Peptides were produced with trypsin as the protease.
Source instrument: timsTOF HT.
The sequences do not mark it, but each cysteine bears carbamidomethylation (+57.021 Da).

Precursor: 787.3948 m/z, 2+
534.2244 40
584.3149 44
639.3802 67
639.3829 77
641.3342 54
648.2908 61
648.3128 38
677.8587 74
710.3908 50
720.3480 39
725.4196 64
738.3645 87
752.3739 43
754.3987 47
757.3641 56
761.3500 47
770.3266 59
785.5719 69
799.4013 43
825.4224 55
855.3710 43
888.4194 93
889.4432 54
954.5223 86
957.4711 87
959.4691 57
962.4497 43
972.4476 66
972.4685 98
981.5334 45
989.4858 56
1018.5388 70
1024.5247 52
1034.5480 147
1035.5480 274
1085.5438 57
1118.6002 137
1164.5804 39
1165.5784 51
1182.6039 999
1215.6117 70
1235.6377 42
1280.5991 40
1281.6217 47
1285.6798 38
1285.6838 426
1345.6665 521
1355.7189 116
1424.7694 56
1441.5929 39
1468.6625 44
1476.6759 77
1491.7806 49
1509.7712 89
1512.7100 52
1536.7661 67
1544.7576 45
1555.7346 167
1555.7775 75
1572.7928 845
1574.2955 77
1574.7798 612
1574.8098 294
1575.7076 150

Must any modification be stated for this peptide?
Yes, this peptide carries oxidation on M6.

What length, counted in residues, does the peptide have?
13 amino acid residues.

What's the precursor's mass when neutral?
1572.775 Da, calculated as (m/z − 1.00728) × 2.

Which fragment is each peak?
825.4224 y7 | 972.4685 y8 +M(ox) | 1085.5438 y9 +I | 1182.6039 y10 +P | 1345.6665 y11 +Y | 1280.5991 b11 | 1118.6002 y10-CH4SO | 1165.5784 y10-NH3 | 584.3149 b5-H2O | 799.4013 b7-CH4SO

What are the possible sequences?
EVYPIM(ox)NGNFVFK 99%

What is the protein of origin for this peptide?
Beta-ketoacyl-[acyl-carrier-protein] synthase III (fabH, A0A3M7TEI9), residues 225 to 237.

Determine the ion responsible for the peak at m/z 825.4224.
mz=825.4224; ion=y7; description=the last 7 residues (NGNFVFK), charge 1+